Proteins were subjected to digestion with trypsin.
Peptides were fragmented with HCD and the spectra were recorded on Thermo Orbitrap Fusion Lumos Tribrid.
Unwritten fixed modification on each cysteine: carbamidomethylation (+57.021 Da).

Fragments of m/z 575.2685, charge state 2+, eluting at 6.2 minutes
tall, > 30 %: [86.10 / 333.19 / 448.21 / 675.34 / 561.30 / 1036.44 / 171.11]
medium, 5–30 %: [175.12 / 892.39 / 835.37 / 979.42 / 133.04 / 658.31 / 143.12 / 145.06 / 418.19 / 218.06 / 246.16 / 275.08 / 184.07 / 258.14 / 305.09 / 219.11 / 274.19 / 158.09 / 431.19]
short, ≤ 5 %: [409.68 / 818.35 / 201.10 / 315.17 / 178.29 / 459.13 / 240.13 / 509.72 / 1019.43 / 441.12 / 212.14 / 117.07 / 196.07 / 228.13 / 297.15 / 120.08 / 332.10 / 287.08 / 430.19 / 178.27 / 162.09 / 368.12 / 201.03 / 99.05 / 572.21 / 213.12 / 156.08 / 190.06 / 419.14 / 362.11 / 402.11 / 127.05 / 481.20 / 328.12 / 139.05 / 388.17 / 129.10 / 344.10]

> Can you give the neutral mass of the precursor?
Neutral mass: 1148.522 Da; formula: (m/z − 1.00728) × 2.

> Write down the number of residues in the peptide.
11 amino acid residues.

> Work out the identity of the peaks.
L/I immonium (86.10) | int(GS-CO) (117.07) | int(GS-H2O) (127.05) | C(cam) immonium (133.04) | a2 (143.12) | int(GS) (145.06) | y1-NH3 (158.09) | b2 (171.11) | y1 (175.12) | int(GC-CO) (190.06) | int(GC) (218.06) | int(NL) (228.13) | b3-H2O (240.13) | y2 (246.16) | b3 (258.14) | int(CN) (275.08) | int(SGC-H2O) (287.08) | b4-H2O (297.15) | int(SGC) (305.09) | int(GCN) (332.10) | y3 (333.19) | int(GSGC) (362.11) | int(CNL) (388.17) | y7-NH3 2+ (409.68) | y7 2+ (418.19) | int(SGCN) (419.14) | int(NLDS) (430.19) | y4-NH3 (431.19) | y4 (448.21) | y10-H2O 2+ (509.72) | y5 (561.30) | b6-NH3 (572.21) | y6-NH3 (658.31) | y6 (675.34) | y7-NH3 (818.35) | y7 (835.37) | y8 (892.39) | y9 (979.42) | y10 (1036.44)

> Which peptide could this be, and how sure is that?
{"IGSGCNLDSAR": "confident, 99%"}

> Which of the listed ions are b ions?
b2 and b3.

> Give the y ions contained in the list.
y1, y2, y3, y4, y5, y6, y7, y8, y9 and y10.

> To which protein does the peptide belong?
L-lactate dehydrogenase C chain (LDHC, P07864), residues 159 to 169 (not unique: other genes encoding it, 3).

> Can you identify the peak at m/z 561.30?
The ion y5 accounts for m/z 561.30: the last 5 residues (LDSAR), charge 1+.